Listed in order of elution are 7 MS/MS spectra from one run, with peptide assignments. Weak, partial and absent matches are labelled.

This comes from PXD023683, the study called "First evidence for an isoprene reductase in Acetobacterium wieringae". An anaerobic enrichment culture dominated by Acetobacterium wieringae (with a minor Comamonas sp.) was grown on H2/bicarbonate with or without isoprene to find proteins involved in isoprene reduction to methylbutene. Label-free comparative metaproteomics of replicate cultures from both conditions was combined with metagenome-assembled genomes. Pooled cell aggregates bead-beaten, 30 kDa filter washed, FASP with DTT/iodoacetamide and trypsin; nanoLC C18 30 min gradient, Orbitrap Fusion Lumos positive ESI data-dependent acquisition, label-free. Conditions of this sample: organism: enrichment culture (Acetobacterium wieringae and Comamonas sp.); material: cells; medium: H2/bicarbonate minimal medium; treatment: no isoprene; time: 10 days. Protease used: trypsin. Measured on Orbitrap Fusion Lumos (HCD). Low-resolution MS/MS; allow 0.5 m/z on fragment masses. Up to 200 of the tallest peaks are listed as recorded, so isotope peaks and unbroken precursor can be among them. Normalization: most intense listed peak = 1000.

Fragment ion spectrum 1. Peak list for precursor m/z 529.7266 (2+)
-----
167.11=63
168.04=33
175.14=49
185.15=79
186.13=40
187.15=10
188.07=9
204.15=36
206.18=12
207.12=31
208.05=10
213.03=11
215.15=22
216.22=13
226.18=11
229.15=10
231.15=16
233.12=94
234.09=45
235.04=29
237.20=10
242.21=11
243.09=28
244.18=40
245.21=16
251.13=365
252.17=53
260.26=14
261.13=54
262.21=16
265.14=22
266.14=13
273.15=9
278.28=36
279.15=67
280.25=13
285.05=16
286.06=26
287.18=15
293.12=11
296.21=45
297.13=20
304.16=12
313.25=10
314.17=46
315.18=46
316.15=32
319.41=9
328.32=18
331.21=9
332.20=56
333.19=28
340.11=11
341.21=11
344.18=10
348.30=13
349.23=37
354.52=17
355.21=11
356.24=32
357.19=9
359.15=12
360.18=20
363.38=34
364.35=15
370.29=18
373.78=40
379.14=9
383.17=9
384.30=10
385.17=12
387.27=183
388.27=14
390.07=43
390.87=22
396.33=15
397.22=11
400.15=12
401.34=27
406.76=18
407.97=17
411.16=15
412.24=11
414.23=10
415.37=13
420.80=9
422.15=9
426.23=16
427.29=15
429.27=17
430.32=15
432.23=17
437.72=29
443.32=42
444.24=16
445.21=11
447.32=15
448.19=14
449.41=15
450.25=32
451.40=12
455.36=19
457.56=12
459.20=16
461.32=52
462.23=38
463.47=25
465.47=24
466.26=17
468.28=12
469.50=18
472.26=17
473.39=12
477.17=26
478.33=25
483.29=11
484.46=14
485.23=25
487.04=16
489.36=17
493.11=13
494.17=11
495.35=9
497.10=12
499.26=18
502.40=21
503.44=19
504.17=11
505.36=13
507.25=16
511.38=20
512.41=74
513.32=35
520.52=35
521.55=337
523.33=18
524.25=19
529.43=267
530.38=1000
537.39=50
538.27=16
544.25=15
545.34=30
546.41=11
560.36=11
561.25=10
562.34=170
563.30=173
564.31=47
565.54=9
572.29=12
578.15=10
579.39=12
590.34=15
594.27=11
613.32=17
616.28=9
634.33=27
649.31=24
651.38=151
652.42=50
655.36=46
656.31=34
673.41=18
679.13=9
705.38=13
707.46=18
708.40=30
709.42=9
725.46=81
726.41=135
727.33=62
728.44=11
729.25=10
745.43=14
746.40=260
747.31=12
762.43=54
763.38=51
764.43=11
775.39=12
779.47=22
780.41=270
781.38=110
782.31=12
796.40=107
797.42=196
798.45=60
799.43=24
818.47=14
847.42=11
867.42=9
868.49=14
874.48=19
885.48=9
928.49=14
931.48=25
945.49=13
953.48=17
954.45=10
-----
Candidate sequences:
1. DYENSTAMK - 0.95
PTMs: none | Calculated monoisotopic mass: 1057.4386 Da | Measured neutral mass: 1057.439 Da
Peak annotations: 251.13 a2, 278.28 y2, 279.15 b2, 332.20 y3-17, 349.23 y3, 390.07 b3-18, 450.25 y4, 451.40 y4 13C, 537.39 y5, 538.27 y5 13C, 651.38 y6, 652.42 y6 13C, 762.43 y7-18, 780.41 y7

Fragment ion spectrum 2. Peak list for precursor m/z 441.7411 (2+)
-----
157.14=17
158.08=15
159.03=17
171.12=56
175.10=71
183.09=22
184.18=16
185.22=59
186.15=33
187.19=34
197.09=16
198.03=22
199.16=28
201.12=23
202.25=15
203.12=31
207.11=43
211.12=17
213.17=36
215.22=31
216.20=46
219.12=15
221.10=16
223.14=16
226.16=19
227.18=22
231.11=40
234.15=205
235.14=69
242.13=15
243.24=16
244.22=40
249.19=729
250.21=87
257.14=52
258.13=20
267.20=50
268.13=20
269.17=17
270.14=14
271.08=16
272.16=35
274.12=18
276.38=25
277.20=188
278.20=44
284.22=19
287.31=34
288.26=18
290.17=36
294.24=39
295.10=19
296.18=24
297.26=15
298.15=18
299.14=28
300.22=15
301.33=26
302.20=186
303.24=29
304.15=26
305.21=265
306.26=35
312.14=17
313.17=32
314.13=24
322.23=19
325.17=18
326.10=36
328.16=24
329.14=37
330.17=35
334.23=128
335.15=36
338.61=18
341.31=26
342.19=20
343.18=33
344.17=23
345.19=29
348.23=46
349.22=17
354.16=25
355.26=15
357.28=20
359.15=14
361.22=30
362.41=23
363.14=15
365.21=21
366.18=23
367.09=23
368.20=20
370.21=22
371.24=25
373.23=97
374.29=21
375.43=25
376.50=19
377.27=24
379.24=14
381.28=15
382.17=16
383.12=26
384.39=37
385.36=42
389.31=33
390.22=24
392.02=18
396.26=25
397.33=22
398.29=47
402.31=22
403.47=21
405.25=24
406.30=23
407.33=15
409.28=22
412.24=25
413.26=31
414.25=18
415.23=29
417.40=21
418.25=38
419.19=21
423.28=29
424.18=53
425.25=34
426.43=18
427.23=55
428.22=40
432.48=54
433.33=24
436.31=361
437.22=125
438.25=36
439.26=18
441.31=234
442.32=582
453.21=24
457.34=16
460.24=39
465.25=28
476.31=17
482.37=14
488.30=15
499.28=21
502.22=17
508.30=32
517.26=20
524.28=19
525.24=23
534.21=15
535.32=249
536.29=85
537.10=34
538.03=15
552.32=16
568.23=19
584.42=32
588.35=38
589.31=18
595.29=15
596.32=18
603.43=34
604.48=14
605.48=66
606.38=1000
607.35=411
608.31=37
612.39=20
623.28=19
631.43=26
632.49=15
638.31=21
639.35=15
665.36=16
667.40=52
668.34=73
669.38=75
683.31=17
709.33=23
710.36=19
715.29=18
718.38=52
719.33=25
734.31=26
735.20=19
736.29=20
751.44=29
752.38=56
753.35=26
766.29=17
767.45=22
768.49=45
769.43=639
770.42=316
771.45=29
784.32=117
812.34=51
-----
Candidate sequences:
1. IYAVMASK - 0.95
PTMs: none | Calculated monoisotopic mass: 881.4681 Da | Measured neutral mass: 881.468 Da
Peak annotations: 234.15 y2, 249.19 a2, 277.20 b2, 305.21 y3, 348.23 b3, 418.25 y4-18, 436.31 y4, 437.22 y4 13C, 535.32 y5, 536.29 y5 13C, 606.38 y6, 607.35 y6 13C, 718.38 b7-18, 719.33 b7-18 13C, 751.44 y7-18, 769.43 y7, 770.42 y7 13C

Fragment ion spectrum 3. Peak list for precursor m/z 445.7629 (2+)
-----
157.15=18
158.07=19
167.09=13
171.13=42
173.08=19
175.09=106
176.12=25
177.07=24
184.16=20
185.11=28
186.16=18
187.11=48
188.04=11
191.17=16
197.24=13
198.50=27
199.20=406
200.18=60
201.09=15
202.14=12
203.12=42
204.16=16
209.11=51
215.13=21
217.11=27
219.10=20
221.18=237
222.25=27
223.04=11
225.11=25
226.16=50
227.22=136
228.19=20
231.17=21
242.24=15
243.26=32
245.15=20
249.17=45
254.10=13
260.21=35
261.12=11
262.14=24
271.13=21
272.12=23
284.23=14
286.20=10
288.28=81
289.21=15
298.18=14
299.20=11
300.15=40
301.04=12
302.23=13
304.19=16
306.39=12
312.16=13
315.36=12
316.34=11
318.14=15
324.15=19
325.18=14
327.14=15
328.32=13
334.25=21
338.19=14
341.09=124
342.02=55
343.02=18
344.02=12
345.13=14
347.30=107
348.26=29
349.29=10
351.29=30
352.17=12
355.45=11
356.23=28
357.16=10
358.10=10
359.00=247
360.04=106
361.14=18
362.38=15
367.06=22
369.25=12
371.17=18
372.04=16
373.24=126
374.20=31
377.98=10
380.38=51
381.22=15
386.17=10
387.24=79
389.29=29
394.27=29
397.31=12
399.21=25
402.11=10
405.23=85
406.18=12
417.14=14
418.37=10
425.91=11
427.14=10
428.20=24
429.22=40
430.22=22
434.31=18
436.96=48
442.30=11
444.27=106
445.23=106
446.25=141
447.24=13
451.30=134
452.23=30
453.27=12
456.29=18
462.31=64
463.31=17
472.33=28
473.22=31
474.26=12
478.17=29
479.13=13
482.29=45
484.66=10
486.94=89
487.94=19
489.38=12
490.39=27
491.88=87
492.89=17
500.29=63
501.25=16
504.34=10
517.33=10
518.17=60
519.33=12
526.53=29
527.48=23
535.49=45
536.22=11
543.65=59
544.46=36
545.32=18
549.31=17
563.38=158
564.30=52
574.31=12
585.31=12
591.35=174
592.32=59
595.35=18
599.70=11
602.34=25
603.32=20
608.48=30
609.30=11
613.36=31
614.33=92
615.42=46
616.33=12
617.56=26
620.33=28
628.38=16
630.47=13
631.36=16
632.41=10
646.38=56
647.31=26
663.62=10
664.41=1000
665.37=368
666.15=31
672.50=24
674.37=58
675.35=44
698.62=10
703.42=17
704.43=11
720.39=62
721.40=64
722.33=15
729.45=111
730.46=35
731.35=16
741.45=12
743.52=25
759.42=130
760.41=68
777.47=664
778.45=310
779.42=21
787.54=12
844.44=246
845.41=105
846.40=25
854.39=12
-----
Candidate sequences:
1. ILTTDSLK - 0.95
PTMs: none | Calculated monoisotopic mass: 889.5120 Da | Measured neutral mass: 889.511 Da
Peak annotations: 199.20 a2, 227.22 b2, 243.26 y2-17, 260.21 y2, 347.30 y3, 462.31 y4, 463.31 y4 13C, 563.38 y5, 564.30 y5 13C, 613.36 b6-18, 646.38 y6-18, 664.41 y6, 665.37 y6 13C, 777.47 y7, 778.45 y7 13C

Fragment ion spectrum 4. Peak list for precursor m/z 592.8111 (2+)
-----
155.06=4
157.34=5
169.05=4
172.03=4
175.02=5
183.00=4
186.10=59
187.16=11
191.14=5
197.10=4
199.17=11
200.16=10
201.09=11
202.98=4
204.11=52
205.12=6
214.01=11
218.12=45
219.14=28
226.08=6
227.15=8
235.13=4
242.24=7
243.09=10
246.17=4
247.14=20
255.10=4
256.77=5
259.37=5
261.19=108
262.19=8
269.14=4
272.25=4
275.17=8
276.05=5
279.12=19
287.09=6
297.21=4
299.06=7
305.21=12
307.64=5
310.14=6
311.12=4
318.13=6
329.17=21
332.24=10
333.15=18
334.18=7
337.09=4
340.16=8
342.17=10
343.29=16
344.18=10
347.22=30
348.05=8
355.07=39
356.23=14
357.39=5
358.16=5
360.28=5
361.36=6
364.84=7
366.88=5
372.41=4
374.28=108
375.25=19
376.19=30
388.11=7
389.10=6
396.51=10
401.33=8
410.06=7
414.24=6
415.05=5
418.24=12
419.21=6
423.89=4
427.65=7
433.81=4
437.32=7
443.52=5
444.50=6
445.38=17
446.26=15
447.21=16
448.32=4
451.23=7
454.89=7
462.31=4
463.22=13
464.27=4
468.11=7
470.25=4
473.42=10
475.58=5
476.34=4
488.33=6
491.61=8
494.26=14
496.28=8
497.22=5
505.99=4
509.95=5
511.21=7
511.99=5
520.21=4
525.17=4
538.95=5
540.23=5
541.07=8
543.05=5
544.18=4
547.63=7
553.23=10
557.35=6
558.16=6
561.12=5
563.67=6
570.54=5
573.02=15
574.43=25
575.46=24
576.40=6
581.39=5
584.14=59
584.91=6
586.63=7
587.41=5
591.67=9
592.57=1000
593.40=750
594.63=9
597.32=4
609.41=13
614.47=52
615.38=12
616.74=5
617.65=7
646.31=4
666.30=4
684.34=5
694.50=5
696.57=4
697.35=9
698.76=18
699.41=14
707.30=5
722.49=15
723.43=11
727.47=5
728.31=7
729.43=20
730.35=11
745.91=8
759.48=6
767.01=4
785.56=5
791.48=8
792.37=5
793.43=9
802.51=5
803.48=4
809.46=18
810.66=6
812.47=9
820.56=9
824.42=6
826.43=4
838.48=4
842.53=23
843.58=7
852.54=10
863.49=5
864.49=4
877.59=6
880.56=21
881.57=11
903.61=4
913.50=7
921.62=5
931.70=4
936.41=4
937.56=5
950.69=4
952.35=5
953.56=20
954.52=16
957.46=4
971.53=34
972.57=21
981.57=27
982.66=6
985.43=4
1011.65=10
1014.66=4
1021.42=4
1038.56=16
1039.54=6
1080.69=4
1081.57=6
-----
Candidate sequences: none found
Measured neutral mass: 1183.608 Da

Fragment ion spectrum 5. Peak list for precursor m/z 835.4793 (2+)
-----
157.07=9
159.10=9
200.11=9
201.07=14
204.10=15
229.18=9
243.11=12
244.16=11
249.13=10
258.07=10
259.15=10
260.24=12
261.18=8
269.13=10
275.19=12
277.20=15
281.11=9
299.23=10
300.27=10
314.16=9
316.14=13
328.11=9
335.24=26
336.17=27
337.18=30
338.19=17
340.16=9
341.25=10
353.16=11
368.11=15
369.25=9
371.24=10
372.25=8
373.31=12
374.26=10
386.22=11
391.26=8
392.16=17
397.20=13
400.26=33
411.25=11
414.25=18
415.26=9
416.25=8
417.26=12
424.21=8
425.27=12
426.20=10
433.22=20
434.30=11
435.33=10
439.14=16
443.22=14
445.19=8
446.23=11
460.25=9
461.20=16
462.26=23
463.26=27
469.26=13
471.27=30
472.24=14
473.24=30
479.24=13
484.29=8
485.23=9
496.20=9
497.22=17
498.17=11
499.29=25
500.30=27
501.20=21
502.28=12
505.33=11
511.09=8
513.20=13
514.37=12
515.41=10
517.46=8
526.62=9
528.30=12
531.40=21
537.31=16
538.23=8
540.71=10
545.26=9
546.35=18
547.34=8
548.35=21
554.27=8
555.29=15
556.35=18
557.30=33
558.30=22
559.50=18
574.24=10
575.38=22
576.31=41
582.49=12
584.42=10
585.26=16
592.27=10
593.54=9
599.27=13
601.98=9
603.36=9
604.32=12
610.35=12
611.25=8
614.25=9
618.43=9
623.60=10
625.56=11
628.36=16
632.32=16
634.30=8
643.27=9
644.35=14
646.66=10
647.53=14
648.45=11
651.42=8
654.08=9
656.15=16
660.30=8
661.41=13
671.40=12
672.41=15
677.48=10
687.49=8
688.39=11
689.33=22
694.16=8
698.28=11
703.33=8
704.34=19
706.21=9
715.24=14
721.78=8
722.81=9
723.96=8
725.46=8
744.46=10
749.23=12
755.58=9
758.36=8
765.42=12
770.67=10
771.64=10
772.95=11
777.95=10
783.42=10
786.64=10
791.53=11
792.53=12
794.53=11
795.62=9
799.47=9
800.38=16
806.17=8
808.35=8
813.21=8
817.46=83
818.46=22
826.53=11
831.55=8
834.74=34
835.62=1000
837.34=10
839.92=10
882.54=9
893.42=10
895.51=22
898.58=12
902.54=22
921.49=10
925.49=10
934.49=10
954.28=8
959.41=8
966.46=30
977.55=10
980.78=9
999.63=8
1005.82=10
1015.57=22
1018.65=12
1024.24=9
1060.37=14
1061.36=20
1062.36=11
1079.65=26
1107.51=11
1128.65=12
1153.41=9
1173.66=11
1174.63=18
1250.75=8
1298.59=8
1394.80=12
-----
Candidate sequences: none found
Measured neutral mass: 1668.944 Da

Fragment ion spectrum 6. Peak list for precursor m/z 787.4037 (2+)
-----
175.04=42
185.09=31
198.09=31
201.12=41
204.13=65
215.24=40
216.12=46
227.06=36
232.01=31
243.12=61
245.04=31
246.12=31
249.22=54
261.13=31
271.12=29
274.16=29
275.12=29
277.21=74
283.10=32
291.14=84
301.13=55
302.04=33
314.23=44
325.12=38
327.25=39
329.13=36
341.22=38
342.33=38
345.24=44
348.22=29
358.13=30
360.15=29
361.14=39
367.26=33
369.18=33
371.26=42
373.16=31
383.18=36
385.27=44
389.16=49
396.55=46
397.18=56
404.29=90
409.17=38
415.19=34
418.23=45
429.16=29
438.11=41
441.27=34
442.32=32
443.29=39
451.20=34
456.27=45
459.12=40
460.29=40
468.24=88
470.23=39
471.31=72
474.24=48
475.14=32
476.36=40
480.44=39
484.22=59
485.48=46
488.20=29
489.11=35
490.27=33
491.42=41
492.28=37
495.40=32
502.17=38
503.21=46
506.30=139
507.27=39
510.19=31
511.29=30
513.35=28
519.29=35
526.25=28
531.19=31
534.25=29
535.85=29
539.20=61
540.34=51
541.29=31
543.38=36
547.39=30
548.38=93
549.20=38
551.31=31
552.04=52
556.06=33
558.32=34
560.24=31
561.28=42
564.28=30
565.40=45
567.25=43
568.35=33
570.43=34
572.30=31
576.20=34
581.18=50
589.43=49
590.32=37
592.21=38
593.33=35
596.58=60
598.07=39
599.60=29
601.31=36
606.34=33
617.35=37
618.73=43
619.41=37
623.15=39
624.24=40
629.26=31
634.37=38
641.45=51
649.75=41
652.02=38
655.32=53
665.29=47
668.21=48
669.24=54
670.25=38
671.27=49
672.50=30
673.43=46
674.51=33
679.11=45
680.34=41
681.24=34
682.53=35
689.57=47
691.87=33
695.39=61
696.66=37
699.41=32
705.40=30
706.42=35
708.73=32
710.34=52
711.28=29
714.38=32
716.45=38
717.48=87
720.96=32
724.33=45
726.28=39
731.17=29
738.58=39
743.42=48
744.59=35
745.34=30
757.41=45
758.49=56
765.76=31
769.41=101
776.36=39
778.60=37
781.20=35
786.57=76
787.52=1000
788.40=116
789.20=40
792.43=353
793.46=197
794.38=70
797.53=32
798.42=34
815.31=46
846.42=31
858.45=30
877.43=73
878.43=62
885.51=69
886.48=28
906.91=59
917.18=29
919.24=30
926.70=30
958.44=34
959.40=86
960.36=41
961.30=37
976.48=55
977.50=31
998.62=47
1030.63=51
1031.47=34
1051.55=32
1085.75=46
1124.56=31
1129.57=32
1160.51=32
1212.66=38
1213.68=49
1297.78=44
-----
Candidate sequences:
1. ELQPAMNTISGAVSR - 0.40
Measured neutral mass: 1572.793 Da
Peak annotations: 175.04 y1, 243.12 b2, 361.14 y3, 371.26 b3, 451.20 b4-17, 468.24 b4, 539.20 b5, 576.20 y6, 778.60 precursor-18^2, 885.51 b8, 998.62 b9, 1213.68 b12

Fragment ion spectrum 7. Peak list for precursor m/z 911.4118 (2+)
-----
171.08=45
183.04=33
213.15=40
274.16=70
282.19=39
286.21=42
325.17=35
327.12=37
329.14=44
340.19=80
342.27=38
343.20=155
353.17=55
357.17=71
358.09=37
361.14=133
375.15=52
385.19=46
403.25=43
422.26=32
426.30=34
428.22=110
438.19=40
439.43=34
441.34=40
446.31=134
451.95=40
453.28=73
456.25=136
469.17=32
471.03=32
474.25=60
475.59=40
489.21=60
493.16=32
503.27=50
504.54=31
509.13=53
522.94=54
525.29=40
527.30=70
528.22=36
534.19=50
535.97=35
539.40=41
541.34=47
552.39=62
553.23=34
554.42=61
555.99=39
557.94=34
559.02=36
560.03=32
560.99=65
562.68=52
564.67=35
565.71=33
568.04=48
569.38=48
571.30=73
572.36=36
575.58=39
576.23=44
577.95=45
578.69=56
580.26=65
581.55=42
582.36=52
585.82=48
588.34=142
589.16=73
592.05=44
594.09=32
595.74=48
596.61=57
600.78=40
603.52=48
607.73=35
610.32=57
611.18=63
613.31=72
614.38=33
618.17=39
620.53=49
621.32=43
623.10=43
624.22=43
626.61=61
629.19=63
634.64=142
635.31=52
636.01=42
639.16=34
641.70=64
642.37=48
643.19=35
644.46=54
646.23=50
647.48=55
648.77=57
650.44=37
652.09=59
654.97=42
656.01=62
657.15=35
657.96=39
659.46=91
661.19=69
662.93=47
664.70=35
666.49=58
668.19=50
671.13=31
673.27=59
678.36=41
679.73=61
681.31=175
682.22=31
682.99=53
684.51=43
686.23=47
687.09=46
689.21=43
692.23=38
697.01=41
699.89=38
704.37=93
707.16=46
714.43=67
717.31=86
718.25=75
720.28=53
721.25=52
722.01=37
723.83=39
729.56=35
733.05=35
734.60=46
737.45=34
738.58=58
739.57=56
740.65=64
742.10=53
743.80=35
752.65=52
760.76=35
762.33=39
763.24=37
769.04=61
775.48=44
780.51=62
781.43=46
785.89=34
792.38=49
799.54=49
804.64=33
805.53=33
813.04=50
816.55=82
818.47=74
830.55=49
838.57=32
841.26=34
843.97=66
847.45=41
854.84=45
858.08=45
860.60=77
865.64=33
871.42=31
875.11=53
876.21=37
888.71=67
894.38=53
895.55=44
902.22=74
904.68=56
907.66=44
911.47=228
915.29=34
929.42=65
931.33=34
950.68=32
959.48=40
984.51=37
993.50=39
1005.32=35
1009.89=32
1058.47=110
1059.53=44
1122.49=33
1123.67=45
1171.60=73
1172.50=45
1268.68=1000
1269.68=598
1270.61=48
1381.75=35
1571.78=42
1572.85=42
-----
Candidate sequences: unknown
Measured neutral mass: 1820.809 Da